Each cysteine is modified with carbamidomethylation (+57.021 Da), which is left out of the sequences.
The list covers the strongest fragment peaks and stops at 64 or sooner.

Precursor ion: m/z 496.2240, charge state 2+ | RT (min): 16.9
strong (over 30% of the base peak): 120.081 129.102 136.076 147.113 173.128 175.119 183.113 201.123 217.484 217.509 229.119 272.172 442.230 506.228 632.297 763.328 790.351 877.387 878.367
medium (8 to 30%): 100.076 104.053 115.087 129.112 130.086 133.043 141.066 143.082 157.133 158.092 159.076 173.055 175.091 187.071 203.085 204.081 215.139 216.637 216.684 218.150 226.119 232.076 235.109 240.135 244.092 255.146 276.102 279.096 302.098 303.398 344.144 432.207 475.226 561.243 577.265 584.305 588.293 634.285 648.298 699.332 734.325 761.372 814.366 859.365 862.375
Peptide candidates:
1. IDDAAPM[Oxidation]DK (99%)
Modified residues: oxidation on M7; Elemental formula: C40H66N10O17S; Theoretical neutral mass: 990.4328 Da; Intensity explained: 32%; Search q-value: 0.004; Order not fixed by the main ion series: I1-D2, P6-D8
Ions assigned: 104.053 (imm(M)), 129.102 (y1-H2O+), 130.086 (y1-NH3+), 147.113 (y1+), 201.123 (a2+), 229.119 (b2+), 240.135 (internal AAP), 302.098 (internal DDA), 344.144 (b3+), 442.230 (y4-CH4SO+), 506.228 (y4+), 577.265 (y5+), 584.305 (y6-CH4SO+), 648.298 (y6+), 699.332 (y7-CH4SO+), 763.328 (y7+)

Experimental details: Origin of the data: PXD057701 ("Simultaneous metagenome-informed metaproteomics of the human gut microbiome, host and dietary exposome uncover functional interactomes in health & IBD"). The study covers Homo sapiens and Mus musculus. The digest was prepared with trypsin. Fragmentation was carried out by HCD.